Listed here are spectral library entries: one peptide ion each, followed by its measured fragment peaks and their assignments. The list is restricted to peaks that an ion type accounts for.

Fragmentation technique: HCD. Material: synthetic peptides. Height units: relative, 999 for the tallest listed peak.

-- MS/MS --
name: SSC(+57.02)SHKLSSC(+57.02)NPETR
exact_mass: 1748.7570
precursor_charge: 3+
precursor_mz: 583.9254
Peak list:
110.07; 128 = immonium H
133.04; 231 = immonium C(cam)
147.08; 222 = a2
175.07; 177 = b2
175.12; 87 = y1
225.10; 81 = internal-SH
251.63; 253 = y4^2
276.17; 366 = y2
317.09; 91 = b3-18
405.21; 75 = y3
502.26; 999 = y4
525.91; 95 = y13^3
554.92; 101 = y14^3
577.92; 128 = prec-18^3
578.25; 184 = prec-17^3
596.29; 161 = y10^2
616.31; 275 = y5
624.76; 94 = b11^2
664.82; 197 = y11^2
687.29; 95 = b6
708.34; 208 = y12^2
776.33; 161 = y6
779.83; 69 = y13-17^2
788.35; 255 = y13^2
800.37; 98 = b7
863.37; 205 = y7
950.40; 256 = y8
1063.48; 175 = y9
Confidence: 99%

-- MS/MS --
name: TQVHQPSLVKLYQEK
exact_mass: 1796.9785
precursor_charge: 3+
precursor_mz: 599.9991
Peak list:
110.07; 214 = immonium H
129.10; 999 = y1-18
130.09; 116 = y1-17
136.08; 243 = immonium Y
147.11; 227 = y1
173.13; 713 = internal-SL-28
201.12; 188 = internal-SL
230.11; 666 = b2
237.13; 247 = internal-VH
258.14; 133 = y2-18
266.12; 297 = internal-HQ
365.19; 240 = internal-QVH
404.73; 135 = y6^2
466.24; 105 = b4
567.28; 289 = y4
594.30; 355 = b5
602.85; 188 = y10^2
657.87; 156 = y11-18^2
658.37; 309 = y11-17^2
680.36; 472 = y5
735.41; 223 = y12^2
784.94; 170 = y13^2
808.46; 370 = y6
891.47; 179 = b8
907.52; 162 = y7
990.54; 124 = b9
1204.69; 327 = y10
Confidence: 99%

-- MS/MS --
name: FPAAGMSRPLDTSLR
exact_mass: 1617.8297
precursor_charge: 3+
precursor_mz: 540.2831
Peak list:
120.08; 166 = immonium F
141.10; 42 = internal-PA-28
169.10; 70 = internal-PA
175.12; 42 = y1
217.13; 131 = a2
240.13; 38 = internal-PAA
245.13; 110 = b2
316.16; 55 = b3
476.28; 72 = y4
491.26; 999 = y14^3
522.79; 42 = y9^2
534.28; 47 = prec-18^3
588.31; 39 = y10^2
616.82; 308 = y11^2
652.34; 476 = y12^2
687.86; 853 = y13^2
736.39; 264 = y14^2
Confidence: 99%

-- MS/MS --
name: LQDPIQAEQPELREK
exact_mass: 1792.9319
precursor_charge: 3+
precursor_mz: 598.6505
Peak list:
129.10; 90 = y1-18
183.15; 221 = internal-PI-28
211.14; 98 = internal-PI
213.09; 137 = internal-DP
225.12; 212 = b2-17
242.15; 424 = b2
244.09; 217 = internal-QD
326.17; 136 = internal-DPI
329.15; 85 = internal-QAE
339.20; 218 = internal-PIQ
357.18; 229 = b3
386.22; 150 = y6^2
410.24; 70 = internal-PIQA
432.26; 80 = y3
437.20; 70 = b4-17
441.74; 89 = y7-17^2
454.23; 178 = b4
539.28; 72 = internal-PIQAE
545.34; 195 = y4
605.31; 97 = y10-18^2
605.81; 185 = y10-17^2
614.32; 185 = y10^2
670.86; 99 = y11^2
674.38; 71 = y5
710.88; 86 = y12-17^2
719.39; 769 = y12^2
771.44; 999 = y6
776.90; 457 = y13^2
832.42; 168 = y14-17^2
882.47; 83 = y7-17
899.49; 246 = y7
1028.54; 242 = y8
1099.57; 367 = y9
1210.61; 71 = y10-17
1227.63; 253 = y10
Confidence: 99%

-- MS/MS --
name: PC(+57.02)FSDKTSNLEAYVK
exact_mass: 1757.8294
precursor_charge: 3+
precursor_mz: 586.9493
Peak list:
129.10; 359 = y1-18
130.09; 170 = y1-17
136.08; 220 = immonium Y
147.11; 387 = y1
230.10; 346 = a2
246.18; 178 = y2
258.09; 575 = b2
405.16; 104 = b3
409.24; 95 = y3
409.68; 98 = b7-18^2
418.68; 106 = b7^2
453.19; 72 = b8-18^2
462.20; 69 = b8^2
480.28; 204 = y4
510.71; 65 = b9-17^2
576.82; 117 = y10^2
580.95; 398 = prec-18^3
607.22; 202 = b5
609.32; 332 = y5
634.33; 84 = y11^2
640.28; 114 = b11^2
667.30; 114 = b12-17^2
675.80; 327 = b12^2
677.85; 253 = y12^2
722.41; 210 = y6
735.31; 129 = b6
742.37; 107 = y13-18^2
751.38; 999 = y13^2
757.33; 101 = b13^2
822.40; 85 = y14-18^2
822.89; 121 = y14-17^2
831.40; 891 = y14^2
836.46; 170 = y7
923.49; 248 = y8
1024.53; 169 = y9
Confidence: 99%